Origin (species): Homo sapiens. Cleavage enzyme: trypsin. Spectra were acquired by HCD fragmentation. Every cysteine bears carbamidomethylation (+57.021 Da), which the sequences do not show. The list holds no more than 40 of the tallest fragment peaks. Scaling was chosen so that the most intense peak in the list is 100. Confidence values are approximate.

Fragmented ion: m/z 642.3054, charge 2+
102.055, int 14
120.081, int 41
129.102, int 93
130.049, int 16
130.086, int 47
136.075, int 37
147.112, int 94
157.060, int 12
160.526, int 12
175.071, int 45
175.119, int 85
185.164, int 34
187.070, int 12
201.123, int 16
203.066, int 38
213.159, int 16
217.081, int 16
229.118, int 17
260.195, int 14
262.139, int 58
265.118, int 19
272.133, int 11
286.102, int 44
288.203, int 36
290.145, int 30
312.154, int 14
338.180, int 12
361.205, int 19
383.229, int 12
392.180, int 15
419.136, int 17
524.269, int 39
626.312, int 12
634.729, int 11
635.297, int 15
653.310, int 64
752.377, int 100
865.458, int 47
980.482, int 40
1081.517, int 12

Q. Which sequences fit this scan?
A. N(deam)STDLVEYVDK
Certainty: 99%

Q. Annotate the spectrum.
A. y(1) (147.112) | y(2) (262.139) | y(3) (361.205) | y(4) (524.269) | y(5) (653.310) | y(6) (752.377) | y(7) (865.458) | y(8) (980.482) | y(9) (1081.517) | b(2) (203.066) | b(4) (419.136) | y(1)-H2O (129.102) | y(1)-NH3 (130.086) | y(5)-H2O (635.297) | b(3)-H2O (286.102) | a(2) (175.071) | internal LV-CO (185.164) | internal DL-CO (201.123) | internal LV (213.159) | internal TD (217.081) | internal DL (229.118) | internal VEY (392.180) | Imm-E (102.055) | Imm-Y (136.075)